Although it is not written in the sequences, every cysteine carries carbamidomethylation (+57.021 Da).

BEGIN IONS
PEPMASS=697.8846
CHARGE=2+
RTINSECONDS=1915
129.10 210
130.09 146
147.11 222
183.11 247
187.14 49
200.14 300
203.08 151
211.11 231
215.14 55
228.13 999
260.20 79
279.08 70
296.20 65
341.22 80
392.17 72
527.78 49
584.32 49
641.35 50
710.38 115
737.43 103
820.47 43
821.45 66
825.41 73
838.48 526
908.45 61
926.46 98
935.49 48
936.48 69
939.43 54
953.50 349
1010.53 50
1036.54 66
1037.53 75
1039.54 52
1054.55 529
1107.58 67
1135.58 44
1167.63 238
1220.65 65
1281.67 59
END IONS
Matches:
1. LNLTDTGRYTLK	0.99
Modifications: none; Elemental formula: C61H103N17O20; Monoisotopic mass: 1393.7565 Da; Cleavages seen: 8 of 11; Measured neutral mass: 1393.755 Da; Order not shown by the fragments: G7-T10
Annotated peaks: y1-H2O (129.10), y1-NH3 (130.09), y1 (147.11), LT-CO internal (187.14), a2 (200.14), b2-NH3 (211.11), LT internal (215.14), b2 (228.13), y2 (260.20), b3 (341.22), y9²⁺ (527.78), y10²⁺ (584.32), y11²⁺ (641.35), y6 (737.43), y7-H2O (820.47), y7-NH3 (821.45), y7 (838.48), y8-H2O (935.49), y8-NH3 (936.48), y8 (953.50), y9-H2O (1036.54), y9-NH3 (1037.53), y9 (1054.55), a10 (1107.58), b10 (1135.58), y10 (1167.63), y11 (1281.67)

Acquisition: Recorded for this sample: run type: standard. The fragments were produced by HCD. No biological sample was used; the peptides were synthesised.